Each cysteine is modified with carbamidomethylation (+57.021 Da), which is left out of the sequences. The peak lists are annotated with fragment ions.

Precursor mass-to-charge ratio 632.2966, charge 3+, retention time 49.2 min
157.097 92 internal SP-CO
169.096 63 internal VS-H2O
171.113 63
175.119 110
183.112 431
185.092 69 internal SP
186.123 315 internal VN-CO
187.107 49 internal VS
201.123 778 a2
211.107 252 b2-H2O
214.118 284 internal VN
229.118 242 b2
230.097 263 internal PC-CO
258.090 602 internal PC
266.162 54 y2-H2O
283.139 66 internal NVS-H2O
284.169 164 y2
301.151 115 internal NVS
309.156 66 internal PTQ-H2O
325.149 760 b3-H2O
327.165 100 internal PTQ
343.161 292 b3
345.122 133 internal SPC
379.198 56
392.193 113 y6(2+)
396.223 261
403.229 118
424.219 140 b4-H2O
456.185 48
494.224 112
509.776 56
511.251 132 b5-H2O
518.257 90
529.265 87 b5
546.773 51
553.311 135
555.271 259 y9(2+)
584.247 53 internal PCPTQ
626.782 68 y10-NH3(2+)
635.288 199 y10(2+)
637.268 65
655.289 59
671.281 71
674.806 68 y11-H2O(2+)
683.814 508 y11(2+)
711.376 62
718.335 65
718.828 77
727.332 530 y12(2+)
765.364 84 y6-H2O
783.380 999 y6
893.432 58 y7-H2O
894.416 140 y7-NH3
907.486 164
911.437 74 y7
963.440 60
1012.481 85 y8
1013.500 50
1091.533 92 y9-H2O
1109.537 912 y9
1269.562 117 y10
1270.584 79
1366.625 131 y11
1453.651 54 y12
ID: EVNVSPCPTQPCELHK
P(correct): 99%
Modifications: only the fixed ones
Molecular formula: C79H127N23O27S2
Calculated monoisotopic mass: 1893.8713 Da
Error: -1.8 ppm
Matched intensity: 81%
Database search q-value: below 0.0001
Protein match: NPC intracellular cholesterol transporter 2 (NPC2, J9T0K1)
Residues: 36-51
Protein's organism: Cricetulus griseus
Residues whose order the peaks leave open: E1-V2, P11-L14, H15-K16

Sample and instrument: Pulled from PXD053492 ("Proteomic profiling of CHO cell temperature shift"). The sample under study is from Cricetulus griseus. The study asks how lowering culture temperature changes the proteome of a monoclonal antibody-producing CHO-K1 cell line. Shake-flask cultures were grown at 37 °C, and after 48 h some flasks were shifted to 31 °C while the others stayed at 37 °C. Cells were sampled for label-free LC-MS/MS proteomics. Conditions of this sample: strain: CHO-K1 (monoclonal antibody producing); material: cells; medium: SFM-II; treatment: 37 °C (no shift). Digestion was done with trypsin. Measured on Orbitrap Eclipse (HCD).